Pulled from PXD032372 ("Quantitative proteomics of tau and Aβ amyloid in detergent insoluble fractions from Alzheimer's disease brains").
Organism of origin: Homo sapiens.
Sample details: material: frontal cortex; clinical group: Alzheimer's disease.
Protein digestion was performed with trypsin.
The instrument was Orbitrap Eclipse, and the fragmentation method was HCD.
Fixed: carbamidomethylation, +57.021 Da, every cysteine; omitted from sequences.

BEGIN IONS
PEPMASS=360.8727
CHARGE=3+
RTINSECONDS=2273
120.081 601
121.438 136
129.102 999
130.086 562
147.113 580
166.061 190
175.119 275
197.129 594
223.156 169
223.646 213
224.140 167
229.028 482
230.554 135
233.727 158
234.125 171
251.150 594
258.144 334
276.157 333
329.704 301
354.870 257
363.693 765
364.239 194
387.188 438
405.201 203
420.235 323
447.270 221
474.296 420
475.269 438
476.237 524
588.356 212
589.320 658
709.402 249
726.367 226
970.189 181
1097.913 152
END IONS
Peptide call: QLLHLAEEK, almost certain, 99%
PTMs: none
Molecular formula: C48H81N13O15
Calculated monoisotopic mass: 1079.5975 Da
Intensity explained: 63%
Cleavages seen: 7 of 8
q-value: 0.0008
Source protein: Vigilin (HDLBP, Q00341)
Organism: Homo sapiens
Interpreted peaks: 147.113 (y1 +K), 276.157 (y2 +E), 405.201 (y3 +E), 476.237 (y4 +A), 589.320 (y5 +L), 363.693 (y6(2+) +H), 420.235 (y7(2+) +L), 129.102 (y1-H2O), 130.086 (y1-NH3), 258.144 (y2-H2O), 387.188 (y3-H2O), 224.140 (b2-H2O), 475.269 (b4-NH3), 588.356 (b5-NH3), 329.704 (b6-H2O(2+)), 354.870 (prec-H2O(3+)), 223.156 (int. LH-CO), 251.150 (int. LH)